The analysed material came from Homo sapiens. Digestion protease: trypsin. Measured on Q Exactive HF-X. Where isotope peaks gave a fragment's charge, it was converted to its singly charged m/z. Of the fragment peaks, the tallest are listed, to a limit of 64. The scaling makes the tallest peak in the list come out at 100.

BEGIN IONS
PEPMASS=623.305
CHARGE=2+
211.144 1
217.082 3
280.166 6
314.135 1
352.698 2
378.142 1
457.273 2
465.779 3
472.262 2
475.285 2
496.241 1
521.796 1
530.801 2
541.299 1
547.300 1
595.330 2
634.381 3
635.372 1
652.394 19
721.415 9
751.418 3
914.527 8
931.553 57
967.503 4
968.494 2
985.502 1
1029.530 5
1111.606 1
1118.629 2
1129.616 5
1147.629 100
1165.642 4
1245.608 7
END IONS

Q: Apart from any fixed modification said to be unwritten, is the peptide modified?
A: Affirmative: phosphorylation on S5, a heavy SILAC label on R8 and a heavy SILAC label on R10.

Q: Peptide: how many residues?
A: Length: 10 residues.

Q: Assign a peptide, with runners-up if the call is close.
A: SEPIS[+79.9663]PPR[+6.0201]DR[+6.0201] 99%

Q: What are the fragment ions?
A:
931.553  y8-H3PO4
652.394  y5
721.415  y6-H3PO4
1245.608  prec
1029.530  y8
967.503  b9-H3PO4
634.381  y5-H2O
217.082  b2
530.801  y9-H3PO4^2+
472.262  internal PPR[+6.0201]D
635.372  y5-NH3
496.241  b5-H3PO4
211.144  internal PI
378.142  internal PIS[+79.9663]
314.135  b3

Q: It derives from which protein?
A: Myocyte-specific enhancer factor 2A (MEF2A, Q02078), residues 404 to 413.

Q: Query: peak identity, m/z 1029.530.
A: Assignment for m/z 1029.530: y8, i.e. the last 8 residues (PISPPRDR), charge 1+.

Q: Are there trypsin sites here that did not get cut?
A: No.